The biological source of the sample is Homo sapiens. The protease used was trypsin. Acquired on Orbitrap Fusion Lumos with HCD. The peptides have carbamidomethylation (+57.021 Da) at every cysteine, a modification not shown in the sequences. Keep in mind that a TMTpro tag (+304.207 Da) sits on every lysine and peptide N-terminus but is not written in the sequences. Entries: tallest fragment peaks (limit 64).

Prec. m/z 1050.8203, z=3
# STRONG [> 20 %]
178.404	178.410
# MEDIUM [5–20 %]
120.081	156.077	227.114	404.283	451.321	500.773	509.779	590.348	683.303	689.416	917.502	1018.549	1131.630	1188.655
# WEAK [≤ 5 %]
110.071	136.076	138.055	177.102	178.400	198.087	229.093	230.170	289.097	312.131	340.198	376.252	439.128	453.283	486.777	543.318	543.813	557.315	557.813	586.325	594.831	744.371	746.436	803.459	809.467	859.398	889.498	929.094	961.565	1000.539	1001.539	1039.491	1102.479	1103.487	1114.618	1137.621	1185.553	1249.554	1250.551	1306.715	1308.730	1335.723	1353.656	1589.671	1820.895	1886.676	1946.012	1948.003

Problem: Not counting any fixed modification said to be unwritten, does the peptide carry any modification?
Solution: Yes (oxidation on M22).

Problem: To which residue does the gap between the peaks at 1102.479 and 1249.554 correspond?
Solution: The gap amounts to 147.075; the matching residue is phenylalanine (F) at residue mass 147.068.

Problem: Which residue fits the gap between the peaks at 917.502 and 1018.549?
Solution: A residue mass of 101.048, that of threonine (T), matches the observed gap of 101.047.

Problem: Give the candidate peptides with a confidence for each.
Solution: VGEVGGNTLGFYDCQFNEDGSM(ox)IIAH
Match probability: 0.99

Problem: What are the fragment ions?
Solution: b4 = 689.416, b3 = 590.348, b8 = 1018.549, b1 = 404.283, b7 = 917.502, y2 = 227.114, y1 = 156.077, b10 = 1188.655, b9 = 1131.630, imm(F) = 120.081, imm(Y) = 136.076, b8-H2O = 1000.539, b8-H2O iso1 = 1001.539, b5 = 746.436, b11 = 1335.723, y3 = 340.198, b6 = 803.459, y7 = 744.371, y8 = 859.398, y11 iso1 = 1250.551, y10 = 1102.479, y11-CH4SO = 1185.553, internal GGN = 229.093, y11 = 1249.554, imm(H) = 110.071, y4 = 453.283, internal YDC = 439.128